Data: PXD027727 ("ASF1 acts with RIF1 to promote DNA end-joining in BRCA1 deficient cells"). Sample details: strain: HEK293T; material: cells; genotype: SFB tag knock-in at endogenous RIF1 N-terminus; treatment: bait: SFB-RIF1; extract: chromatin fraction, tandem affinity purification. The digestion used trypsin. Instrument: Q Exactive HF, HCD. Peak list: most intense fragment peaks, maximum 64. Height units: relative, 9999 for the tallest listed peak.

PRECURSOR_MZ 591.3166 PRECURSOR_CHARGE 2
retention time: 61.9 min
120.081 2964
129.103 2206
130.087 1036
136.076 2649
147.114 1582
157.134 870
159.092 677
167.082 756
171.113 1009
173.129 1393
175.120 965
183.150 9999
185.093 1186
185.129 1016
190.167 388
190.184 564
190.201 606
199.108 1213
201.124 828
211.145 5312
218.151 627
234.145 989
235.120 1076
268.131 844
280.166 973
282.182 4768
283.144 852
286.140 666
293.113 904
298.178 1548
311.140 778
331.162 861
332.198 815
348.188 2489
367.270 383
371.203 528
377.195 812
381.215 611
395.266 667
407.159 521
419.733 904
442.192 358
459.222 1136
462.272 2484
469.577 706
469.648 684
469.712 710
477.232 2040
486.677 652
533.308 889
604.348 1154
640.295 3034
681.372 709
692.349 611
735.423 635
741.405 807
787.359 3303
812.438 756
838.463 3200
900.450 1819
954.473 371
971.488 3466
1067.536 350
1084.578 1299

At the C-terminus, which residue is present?
Lysine, K.

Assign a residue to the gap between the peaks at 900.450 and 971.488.
Gap 71.038: alanine (A), residue mass 71.037.

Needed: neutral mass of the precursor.
With 1.00728 as the proton mass, (m/z − 1.00728) × 2 = 1180.619 Da.

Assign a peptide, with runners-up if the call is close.
PLALFYENSK, 0.99

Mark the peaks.
  120.08 F immonium
  129.10 y1-H2O
  130.09 y1-NH3
  136.08 Y immonium
  147.11 y1
  157.13 internal LA-CO
  183.15 a2
  185.13 internal LA
  211.15 b2
  234.15 y2
  282.18 b3
  283.14 internal FY-CO
  293.11 internal YE
  311.14 internal FY
  331.16 y3-NH3
  332.20 internal ALF
  348.19 y3
  367.27 a4
  395.27 b4
  407.16 internal YEN
  459.22 y4-H2O
  477.23 y4
  640.30 y5
  787.36 y6
  900.45 y7
  971.49 y8
  1067.54 y9-NH3
  1084.58 y9

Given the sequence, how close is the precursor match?
The m/z calculates to 591.3137, so the error is +4.9 ppm.